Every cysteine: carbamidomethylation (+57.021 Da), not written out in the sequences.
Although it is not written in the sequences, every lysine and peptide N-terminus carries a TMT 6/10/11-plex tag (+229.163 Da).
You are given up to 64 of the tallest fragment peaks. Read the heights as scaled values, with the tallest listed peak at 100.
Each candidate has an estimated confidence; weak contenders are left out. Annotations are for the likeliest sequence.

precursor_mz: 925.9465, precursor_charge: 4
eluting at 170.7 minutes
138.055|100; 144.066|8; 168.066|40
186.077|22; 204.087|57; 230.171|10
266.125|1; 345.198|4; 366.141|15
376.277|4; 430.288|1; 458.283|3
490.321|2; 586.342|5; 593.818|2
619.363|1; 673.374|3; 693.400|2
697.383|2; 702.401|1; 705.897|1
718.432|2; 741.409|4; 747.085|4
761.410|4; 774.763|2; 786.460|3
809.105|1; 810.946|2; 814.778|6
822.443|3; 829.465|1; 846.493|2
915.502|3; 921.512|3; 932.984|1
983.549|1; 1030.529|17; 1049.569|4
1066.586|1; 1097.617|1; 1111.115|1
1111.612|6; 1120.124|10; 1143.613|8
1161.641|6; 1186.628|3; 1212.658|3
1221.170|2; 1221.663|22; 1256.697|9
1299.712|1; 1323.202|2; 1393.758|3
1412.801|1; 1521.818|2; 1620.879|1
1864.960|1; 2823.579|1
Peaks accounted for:
| m/z | ion |
|---|---|
| 376.277 | y1 |
| 490.321 | y2 |
| 619.363 | y3 |
| 718.432 | y4 |
| 846.493 | y5 |
| 983.549 | y6 |
| 345.198 | b1 |
| 458.283 | b2 |
| 586.342 | b3 |
| 673.374 | b4 |
| 786.460 | b5 |
| 915.502 | b6 |
| 1030.529 | b7 |
| 1143.613 | b8 |
| 1256.697 | b9 |
| 1393.758 | b10 |
| 697.383 | b10 2+ |
| 1521.818 | b11 |
| 761.410 | b11 2+ |
| 1620.879 | b12 |
| 810.946 | b12 2+ |
| 829.465 | y5-NH3 |
| 430.288 | a2 |
| 138.055 | HexNAc fragment oxonium |
| 144.066 | HexNAc fragment oxonium |
| 168.066 | HexNAc-2H2O oxonium |
| 186.077 | HexNAc-H2O oxonium |
| 204.087 | HexNAc oxonium |
| 366.141 | HexHexNAc oxonium |
| 747.085 | Y0 3+ |
| 814.778 | Y1 3+ |
| 1120.124 | Y0 2+ |
| 1221.663 | Y1 2+ |
| 1323.202 | Y2 2+ |
| 266.125 | int HQ |
| 230.171 | intact tag |
Match: DLQSLEDILHQVEN(HexNAc4Hex4)K as its M+1 isotope, probability 90%
Formula: C148[13C]8H257N27[15N]2O72 | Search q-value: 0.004 | Protein: Fibrinogen gamma chain (FGG, P02679) | Location: 65-79 | Taxon: Homo sapiens | Stretches of unproven order: none

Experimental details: This sample is of Homo sapiens origin. The sample: material: lung tissue; clinical group: never-smoker lung adenocarcinoma without EGFR or ALK alteration; extract: tryptic peptides, high-pH reversed-phase fraction, global proteome; fraction: 15. Protease: trypsin. The fragmentation method was HCD, and the measurements were made on Q Exactive.